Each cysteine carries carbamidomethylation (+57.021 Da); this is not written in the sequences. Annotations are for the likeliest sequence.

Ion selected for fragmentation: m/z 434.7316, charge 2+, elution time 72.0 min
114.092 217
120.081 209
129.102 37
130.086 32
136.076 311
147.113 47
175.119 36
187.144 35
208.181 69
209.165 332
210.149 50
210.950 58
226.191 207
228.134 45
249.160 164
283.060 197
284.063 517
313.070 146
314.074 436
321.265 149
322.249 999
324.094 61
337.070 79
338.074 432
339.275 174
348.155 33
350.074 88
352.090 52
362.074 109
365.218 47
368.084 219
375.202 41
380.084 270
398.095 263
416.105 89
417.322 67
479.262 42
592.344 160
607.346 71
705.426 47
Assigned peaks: 120.081 -> imm F, 129.102 -> y1-H2O, 130.086 -> y1-NH3, 147.113 -> y1, 607.346 -> y5
Interpretation: GGFAEFIK - high
Mods: none
Elemental formula: C42H61N9O11
Mass error: -0.5 ppm
Matched intensity: 6%
Observed mass: 867.449 Da
Likely also present: YLLNFAK (2+, m/z 434.75): 365.218 -> y3, 479.262 -> y4, 592.344 -> y5, 705.426 -> y6

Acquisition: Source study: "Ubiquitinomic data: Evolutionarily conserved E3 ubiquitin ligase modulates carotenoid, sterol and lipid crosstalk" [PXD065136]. Species of origin: Phaffia rhodozyma. enzyme=trypsin. Spectra were recorded on Q Exactive HF-X using HCD fragmentation.